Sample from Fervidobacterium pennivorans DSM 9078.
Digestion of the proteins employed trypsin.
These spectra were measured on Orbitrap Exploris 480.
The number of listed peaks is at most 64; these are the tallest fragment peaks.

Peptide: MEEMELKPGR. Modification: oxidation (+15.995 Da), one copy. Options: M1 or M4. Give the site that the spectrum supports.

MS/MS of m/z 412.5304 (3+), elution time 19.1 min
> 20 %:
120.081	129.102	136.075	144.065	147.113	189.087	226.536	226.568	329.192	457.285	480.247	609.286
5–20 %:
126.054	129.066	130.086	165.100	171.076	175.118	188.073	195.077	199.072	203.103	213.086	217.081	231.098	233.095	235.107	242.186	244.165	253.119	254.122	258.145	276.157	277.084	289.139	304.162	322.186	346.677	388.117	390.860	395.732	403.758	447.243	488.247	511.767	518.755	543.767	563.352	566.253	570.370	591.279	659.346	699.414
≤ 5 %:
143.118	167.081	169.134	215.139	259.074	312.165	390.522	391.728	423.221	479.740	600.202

The modification resides on M1; written in full, M[Oxidation]EEMELKPGR. With the modification on M1 there is a fit to b2 at 277.084 and y8++ at 480.247; with it on M4 there is not.

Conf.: 95%
Lower-ranked matches: MEEM[Oxidation]ELKPGR [5%]
Fragment matches, taking the likeliest candidate: 329.192 is y3; 480.247 is y8++; 457.285 is y4; 175.118 is y1; 388.117 is b3-H2O; 570.370 is y5; 699.414 is y6; 213.086 is b2-CH4SO; 165.100 is y3++; 277.084 is b2; 312.165 is y3-NH3; 259.074 is b2-H2O